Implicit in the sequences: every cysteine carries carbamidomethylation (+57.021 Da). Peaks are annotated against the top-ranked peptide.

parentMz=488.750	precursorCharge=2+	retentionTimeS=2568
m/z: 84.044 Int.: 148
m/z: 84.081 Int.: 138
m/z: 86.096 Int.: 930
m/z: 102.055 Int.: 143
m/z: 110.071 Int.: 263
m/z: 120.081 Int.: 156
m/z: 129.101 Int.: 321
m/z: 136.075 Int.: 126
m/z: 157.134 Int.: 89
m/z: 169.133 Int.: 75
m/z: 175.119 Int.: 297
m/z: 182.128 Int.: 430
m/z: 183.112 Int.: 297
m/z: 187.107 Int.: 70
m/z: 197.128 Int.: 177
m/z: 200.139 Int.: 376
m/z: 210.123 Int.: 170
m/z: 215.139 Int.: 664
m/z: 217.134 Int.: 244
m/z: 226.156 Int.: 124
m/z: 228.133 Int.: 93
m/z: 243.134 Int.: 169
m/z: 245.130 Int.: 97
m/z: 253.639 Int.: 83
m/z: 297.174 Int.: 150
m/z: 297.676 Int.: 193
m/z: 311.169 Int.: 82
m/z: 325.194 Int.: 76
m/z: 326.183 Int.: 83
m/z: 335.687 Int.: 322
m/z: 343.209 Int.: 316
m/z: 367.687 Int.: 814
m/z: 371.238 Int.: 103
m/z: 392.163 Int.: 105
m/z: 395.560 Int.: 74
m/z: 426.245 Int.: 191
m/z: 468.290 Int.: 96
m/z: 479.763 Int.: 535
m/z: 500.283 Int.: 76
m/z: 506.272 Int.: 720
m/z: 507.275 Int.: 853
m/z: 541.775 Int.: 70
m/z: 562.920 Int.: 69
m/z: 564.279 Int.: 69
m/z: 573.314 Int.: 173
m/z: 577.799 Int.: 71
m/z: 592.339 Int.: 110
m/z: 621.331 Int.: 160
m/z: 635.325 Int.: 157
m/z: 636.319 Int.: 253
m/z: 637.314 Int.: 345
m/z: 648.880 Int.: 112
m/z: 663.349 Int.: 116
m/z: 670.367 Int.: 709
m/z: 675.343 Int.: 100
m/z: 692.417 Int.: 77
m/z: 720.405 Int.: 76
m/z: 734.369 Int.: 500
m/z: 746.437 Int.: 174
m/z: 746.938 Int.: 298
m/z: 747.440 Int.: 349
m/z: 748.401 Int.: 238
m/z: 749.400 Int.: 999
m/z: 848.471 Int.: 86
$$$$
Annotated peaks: 175.12 y1, 343.21 y3, 637.31 y5, 734.37 y6, 367.69 y6++, 243.13 b2, 326.18 y3-NH3, 426.25 y4-CH4SO, 573.31 y5-CH4SO, 670.37 y6-CH4SO, 335.69 y6-CH4SO++, 102.06 a1, 215.14 a2, 392.16 internal PFM(ox), 84.04 E-H2O immonium, 86.10 L/I immonium, 120.08 F immonium
Rank 1: EIPFM(ox)PAR
Estimated confidence: 98%
PTMs: oxidation on M5
Calculated monoisotopic mass: 975.4848 Da
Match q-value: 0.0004
From protein: aconitate hydratase (TGME49_226730, A0A125YJV5)
Location: 230-237
Organism: Toxoplasma gondii
Observed mass: 975.485 Da
Residues the ladder does not order: E1-I2, F4-M5, P6-A7

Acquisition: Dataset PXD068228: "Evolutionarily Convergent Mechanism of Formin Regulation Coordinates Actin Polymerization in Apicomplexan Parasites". Sample: Toxoplasma gondii ME49. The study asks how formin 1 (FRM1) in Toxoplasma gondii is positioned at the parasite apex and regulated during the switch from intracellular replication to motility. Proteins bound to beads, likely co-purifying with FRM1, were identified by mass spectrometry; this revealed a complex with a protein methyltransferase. Experimental condition: strain: ME49; extract: in-gel tryptic digest. Cleavage enzyme: trypsin. The experiment used Orbitrap Eclipse as its mass spectrometer.